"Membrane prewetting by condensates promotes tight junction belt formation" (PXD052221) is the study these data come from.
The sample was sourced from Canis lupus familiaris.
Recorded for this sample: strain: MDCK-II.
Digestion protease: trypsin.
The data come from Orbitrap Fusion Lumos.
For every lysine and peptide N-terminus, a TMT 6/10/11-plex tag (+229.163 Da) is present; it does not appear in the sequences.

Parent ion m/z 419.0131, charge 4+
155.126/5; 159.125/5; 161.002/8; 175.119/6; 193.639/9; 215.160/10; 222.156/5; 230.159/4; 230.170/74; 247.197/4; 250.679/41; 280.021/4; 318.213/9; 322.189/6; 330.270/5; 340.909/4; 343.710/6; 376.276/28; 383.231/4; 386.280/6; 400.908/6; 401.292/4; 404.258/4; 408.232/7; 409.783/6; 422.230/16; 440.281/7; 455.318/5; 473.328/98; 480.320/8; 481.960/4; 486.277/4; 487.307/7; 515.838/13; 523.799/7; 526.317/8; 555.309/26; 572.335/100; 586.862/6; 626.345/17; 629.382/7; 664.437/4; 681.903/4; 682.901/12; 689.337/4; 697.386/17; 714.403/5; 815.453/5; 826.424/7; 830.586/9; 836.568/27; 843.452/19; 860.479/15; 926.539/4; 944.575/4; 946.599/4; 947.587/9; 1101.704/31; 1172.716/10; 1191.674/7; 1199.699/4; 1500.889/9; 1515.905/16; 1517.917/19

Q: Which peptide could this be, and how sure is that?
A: RADAAEKPK [confident, 99%]

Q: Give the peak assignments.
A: {"193.639": "b1^2", "230.170": "cleaved tag", "322.189": "b4^2", "376.276": "y1", "400.908": "b7^3", "422.230": "b6^2", "440.281": "b2-17", "455.318": "y2-18", "473.328": "y2", "480.320": "y4^2", "487.307": "internal EK", "515.838": "y5^2", "555.309": "b3-17", "572.335": "b3", "626.345": "b4-17", "629.382": "internal AAEK", "697.386": "b5-17", "714.403": "b5", "815.453": "a6", "826.424": "b6-17", "830.586": "y3", "843.452": "b6", "1101.704": "y6", "1199.699": "y7-17"}

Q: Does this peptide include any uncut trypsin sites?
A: 1, after R1.

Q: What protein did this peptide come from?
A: Glutamine--tRNA ligase (QARS1, A0A8C0TDF6), residues 667 to 675.